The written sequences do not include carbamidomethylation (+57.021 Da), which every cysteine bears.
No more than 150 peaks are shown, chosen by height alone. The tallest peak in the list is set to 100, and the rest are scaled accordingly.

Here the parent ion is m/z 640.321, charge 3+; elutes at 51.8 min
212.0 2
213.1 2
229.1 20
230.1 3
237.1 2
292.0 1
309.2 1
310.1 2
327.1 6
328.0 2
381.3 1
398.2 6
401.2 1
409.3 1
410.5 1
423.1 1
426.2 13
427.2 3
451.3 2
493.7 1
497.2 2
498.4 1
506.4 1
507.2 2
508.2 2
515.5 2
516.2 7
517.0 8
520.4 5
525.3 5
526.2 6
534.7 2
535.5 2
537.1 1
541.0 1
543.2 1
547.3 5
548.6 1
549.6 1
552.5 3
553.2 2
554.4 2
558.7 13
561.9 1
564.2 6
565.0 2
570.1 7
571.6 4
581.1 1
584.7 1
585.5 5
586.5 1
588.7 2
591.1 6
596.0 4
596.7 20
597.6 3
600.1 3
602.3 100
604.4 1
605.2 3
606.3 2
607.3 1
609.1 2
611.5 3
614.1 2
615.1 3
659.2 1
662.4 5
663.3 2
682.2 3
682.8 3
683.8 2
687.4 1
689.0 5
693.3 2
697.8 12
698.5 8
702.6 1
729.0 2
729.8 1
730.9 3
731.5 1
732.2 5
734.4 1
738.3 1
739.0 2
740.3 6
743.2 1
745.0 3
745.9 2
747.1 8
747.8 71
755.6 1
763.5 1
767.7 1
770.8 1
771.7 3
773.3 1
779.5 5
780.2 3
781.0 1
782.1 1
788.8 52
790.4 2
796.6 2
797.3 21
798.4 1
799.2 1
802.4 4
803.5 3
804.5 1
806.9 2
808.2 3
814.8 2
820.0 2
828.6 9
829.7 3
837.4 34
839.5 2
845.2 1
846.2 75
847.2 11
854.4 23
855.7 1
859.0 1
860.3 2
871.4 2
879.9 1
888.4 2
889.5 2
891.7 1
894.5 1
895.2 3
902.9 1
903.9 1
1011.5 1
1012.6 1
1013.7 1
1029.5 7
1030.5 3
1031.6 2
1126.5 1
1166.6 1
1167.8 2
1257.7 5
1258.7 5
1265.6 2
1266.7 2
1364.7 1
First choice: DPNVVHPETKAKGDSDPL - confident, 99%
PTMs: none
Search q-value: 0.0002
Protein match: Inorganic pyrophosphatase (ppa1, P19117)
Location: 104-121
Taxon: Schizosaccharomyces pombe
Measured neutral mass: 1917.941 Da
Order taken from the database: P7-E8, T9-K10, A11-D14, P17-L18
Annotation:
y2	229.1
b3	327.1
b4	426.2
b4 iso1	427.2
y10++	516.2
b5	525.3
b17+++ or y17-NH3+++	596.7
y17+++	602.3
b6	662.4
b6 iso1	663.3
y13++	697.8
b14++	745.0
y14++	747.8
b15++	788.8
y15++	797.3
y8	802.4
b16-H2O++ or b16-NH3++	837.4
b16++	846.2
y16++	854.4
b8	888.4
y12	1257.7

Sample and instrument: The analysed material came from Schizosaccharomyces pombe OY26. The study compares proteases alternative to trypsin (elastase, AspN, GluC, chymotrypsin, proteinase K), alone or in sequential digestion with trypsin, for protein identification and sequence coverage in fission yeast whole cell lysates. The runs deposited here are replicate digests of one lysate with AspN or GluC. Recorded for this sample: strain: oy26; material: whole cell lysate; extract: in-gel digest with AspN. Proteins were subjected to digestion with Asp-N. Data were collected with CID fragmentation on LTQ Orbitrap Elite. Expect fragment mass errors of up to 0.5 m/z.